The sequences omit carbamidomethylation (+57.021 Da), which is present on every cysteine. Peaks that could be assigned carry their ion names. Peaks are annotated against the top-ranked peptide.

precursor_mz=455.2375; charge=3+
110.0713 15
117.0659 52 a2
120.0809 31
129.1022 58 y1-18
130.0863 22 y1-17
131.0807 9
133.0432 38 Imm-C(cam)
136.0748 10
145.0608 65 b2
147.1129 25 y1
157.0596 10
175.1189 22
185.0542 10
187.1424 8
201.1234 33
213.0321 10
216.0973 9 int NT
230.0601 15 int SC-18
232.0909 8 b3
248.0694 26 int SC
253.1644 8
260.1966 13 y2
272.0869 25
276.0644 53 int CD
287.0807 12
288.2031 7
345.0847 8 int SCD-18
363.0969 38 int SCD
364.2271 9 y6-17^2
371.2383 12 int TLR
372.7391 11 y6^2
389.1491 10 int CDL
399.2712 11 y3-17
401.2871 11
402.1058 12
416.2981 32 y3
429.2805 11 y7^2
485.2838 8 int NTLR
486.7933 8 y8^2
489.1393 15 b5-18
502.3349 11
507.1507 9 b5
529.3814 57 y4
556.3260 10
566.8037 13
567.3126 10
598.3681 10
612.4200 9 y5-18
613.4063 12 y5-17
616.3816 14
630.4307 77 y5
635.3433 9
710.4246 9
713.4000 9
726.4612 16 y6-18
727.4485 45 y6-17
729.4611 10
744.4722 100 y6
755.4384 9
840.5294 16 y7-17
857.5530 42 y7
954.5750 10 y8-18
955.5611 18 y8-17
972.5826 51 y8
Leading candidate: SGSCDLNTLRLK [99%]
Calculated mass: 1362.6925 Da
Explained intensity: 75%
Cleavages seen: 10 of 11
Precursor neutral mass: 1362.691 Da

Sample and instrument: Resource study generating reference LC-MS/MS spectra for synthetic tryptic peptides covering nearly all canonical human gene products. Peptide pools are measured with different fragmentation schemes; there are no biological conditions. Experimental condition: run type: standard. Peptide fragmentation: HCD. Source: synthetic peptides.